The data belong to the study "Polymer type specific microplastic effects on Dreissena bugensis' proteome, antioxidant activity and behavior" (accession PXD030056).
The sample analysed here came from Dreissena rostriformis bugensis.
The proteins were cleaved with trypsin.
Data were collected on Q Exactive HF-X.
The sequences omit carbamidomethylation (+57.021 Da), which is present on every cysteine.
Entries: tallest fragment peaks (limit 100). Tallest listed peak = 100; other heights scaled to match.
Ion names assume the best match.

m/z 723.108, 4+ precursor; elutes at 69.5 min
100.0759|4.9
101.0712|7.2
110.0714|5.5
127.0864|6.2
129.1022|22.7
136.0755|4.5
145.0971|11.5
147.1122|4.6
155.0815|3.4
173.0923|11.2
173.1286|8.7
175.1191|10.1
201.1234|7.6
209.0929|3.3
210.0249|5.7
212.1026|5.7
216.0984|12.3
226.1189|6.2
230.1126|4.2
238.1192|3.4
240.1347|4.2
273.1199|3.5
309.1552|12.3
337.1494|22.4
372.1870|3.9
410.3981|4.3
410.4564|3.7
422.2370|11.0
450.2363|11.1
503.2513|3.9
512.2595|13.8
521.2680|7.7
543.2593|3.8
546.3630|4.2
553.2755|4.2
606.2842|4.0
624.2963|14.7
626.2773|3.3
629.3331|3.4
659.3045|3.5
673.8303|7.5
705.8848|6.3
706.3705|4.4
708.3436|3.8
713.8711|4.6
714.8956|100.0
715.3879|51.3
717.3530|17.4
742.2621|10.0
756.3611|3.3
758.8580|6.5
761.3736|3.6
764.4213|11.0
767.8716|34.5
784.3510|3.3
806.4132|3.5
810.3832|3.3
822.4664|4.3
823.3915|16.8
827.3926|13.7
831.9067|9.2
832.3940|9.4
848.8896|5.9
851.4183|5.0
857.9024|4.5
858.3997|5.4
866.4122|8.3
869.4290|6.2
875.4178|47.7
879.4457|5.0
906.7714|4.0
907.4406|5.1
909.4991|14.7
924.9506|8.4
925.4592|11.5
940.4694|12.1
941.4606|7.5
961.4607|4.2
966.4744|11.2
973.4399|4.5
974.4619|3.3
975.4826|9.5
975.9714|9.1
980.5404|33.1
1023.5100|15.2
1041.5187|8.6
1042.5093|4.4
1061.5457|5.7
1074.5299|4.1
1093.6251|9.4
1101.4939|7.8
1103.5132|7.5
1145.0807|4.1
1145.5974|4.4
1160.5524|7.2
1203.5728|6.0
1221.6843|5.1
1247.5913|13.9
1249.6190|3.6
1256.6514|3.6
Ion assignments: 175.1191 y1+ +R; 764.4213 y5+; 879.4457 y6+ +D; 966.4744 y7+ +S; 1160.5524 y9+ +GH; 1247.5913 y10+ +S; 624.2963 y10++; 673.8303 y11++ +V; 1074.5299 y19++; 216.0984 b3+ +ASG; 543.2593 y8-H2O++; 101.0712 immonium Q; 110.0714 immonium H
Proposed sequence: ASGDEKGPALTVSQTTVSGHSDKQFWR
P(correct): 0.90
Cleavages seen: 9 of 26
Protein: Dolichyl-diphosphooligosaccharide--protein glycosyltransferase subunit 1 (DPMN_005286, A0A9D4MRV9)
Residues: 87-113